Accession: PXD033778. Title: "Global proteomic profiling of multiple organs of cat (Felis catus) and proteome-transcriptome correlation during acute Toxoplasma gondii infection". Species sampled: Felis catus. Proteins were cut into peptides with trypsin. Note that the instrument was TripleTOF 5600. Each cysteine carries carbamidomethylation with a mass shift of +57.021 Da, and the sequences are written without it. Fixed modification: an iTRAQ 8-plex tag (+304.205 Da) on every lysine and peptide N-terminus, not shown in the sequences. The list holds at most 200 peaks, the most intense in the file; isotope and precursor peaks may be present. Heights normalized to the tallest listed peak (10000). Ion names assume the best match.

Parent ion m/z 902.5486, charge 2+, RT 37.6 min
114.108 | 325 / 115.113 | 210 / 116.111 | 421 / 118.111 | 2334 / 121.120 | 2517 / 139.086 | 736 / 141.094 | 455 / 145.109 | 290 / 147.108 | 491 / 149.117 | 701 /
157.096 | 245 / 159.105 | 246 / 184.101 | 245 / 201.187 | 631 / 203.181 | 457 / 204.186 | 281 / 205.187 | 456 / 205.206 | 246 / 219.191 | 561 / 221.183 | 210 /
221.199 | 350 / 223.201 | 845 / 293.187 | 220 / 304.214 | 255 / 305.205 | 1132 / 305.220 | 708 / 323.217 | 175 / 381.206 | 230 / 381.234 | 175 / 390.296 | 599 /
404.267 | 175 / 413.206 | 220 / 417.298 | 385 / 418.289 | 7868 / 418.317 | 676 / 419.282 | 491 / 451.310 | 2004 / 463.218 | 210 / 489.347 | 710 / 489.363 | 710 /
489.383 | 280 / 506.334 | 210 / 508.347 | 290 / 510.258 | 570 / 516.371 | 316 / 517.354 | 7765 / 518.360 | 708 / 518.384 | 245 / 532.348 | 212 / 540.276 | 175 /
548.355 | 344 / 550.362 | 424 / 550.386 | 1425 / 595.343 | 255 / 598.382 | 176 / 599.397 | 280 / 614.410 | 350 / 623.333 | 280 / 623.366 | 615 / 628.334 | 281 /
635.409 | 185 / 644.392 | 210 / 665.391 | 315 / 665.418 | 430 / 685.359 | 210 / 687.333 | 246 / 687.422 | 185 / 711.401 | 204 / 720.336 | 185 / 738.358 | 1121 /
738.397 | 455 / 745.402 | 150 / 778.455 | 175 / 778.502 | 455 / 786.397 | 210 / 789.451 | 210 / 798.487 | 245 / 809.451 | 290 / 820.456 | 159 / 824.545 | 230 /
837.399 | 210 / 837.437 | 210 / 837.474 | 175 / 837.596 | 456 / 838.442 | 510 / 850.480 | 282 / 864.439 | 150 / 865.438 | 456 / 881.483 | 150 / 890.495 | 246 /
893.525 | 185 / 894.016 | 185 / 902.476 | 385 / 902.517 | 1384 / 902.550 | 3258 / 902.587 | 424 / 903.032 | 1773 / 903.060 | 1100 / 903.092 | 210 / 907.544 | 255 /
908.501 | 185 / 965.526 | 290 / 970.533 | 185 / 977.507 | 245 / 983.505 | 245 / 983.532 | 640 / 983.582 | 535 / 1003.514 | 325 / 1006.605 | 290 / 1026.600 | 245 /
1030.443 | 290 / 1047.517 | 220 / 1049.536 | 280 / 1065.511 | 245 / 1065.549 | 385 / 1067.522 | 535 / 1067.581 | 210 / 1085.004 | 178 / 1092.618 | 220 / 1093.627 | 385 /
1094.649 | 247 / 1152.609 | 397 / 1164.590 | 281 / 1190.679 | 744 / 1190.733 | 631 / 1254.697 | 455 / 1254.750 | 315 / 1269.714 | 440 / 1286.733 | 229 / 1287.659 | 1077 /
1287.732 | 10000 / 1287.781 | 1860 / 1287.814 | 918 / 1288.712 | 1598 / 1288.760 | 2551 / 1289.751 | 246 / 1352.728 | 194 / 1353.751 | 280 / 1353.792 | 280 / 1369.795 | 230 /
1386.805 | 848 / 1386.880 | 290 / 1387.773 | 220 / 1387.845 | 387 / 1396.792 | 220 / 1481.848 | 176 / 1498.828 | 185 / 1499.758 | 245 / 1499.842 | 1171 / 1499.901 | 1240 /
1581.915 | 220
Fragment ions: 114.108 tag reporter, 115.113 tag reporter, 116.111 tag reporter, 118.111 tag reporter, 121.120 tag reporter, 390.296 a1, 418.289 b1, 451.310 y1, 489.363 a2, 517.354 b2, 518.360 b2 M+1, 550.386 y2, 614.410 b3, 623.333 int(PPSVEL), 665.418 y3, 778.502 y4, 798.487 b5, 890.495 y5-NH3, 893.525 p-H2O^2+, 902.550 p^2+, 907.544 y5, 1006.605 y6, 1026.600 b7, 1093.627 y7, 1190.679 y8, 1254.697 b9, 1269.714 y9-H2O, 1287.732 y9, 1353.792 b10, 1369.795 y10-NH3, 1386.805 y10
Best candidate: LVPPSVELDVK
Confidence: 99%
Next best: n/a
Calculated monoisotopic mass: 1803.0967 Da
Precursor mass error: -7.8 ppm
Bonds covered: 10 of 10
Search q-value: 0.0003
From protein: Titin (TTN, A0ABI8A553)
Organism: Felis catus
Precursor neutral mass: 1803.083 Da
Order not shown by the fragments: none